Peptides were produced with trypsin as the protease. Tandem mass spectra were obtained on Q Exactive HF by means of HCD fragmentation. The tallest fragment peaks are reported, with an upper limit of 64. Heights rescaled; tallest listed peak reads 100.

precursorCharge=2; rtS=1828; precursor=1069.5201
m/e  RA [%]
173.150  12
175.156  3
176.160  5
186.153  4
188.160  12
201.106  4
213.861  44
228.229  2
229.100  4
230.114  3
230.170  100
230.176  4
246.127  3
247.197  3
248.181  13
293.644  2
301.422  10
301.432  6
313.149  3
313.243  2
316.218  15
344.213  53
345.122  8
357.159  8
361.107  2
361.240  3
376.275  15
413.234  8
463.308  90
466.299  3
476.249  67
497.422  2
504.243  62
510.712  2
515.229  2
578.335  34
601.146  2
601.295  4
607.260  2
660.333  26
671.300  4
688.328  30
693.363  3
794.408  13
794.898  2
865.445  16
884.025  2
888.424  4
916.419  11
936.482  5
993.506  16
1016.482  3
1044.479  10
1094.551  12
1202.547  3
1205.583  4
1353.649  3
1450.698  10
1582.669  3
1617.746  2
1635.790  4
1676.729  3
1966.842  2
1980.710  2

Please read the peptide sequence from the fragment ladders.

Charge 2+ and m/z 1069.5201 put the neutral mass of the precursor at 2137.026 Da.

We read the y series from the C-terminus, starting from water plus a proton (19.018):
y1 376.275: +357.257 = K(+229.16)
y2 463.308: +87.033 = S
y3 578.335: +115.027 = D
y4 693.363: +115.028 = D
y5 794.408: +101.045 = T
y6 865.445: +71.037 = A
y7 936.482: +71.037 = A
y8 993.506: +57.024 = G
y9 1094.551: +101.045 = T
y11 1353.649: +259.098 = a gap that could be C(+57.02) + V, or M + Q
y12 1450.698: +97.049 = P
From the final y ion to the whole peptide (MH+): 687.33 = a gap that this step does not resolve

The b series goes from the N-terminus, and its starting value is a proton (1.007):
b1 344.213: +343.206 = N with the terminal +229.16
b2 504.243: +160.030 = C(+57.02)
b3 601.295: +97.052 = P
b4 688.328: +87.033 = S
b6 916.419: +228.091 = a gap that could be M + P, or N + N
b7 1044.479: +128.060 = Q
b9 1202.547: +158.068 = a gap that could be A + S, or G + T

b 916.419 plus y 1353.649 differs from the neutral mass plus two protons by 131.03 = M

This spectrum was matched to (+229.16)-NC(+57.02)PSPMQTGAATDDSK(+229.16), which has a computed mass of 2137.019 Da.

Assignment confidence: 99%
Explained peaks:
internal PM-CO 201.106
internal PM 229.100
internal QT 230.114
intact tag 230.170
a1+ 316.218
b1+ 344.213
internal C(+57.02)PS 345.122
internal PMQ 357.159
y1+ 376.275
y2+ 463.308
a2+ 476.249
b2+ 504.243
internal PMQTG 515.229
y3+ 578.335
b3+ 601.295
a4+ 660.333
b4-NH3+ 671.300
b4+ 688.328
y4+ 693.363
y5+ 794.408
y6+ 865.445
a6+ 888.424
b6+ 916.419
y7+ 936.482
y8+ 993.506
a7+ 1016.482
b7+ 1044.479
y9+ 1094.551
b9+ 1202.547
y10-NH3+ 1205.583
y11+ 1353.649
y12+ 1450.698
y14-NH3+ 1617.746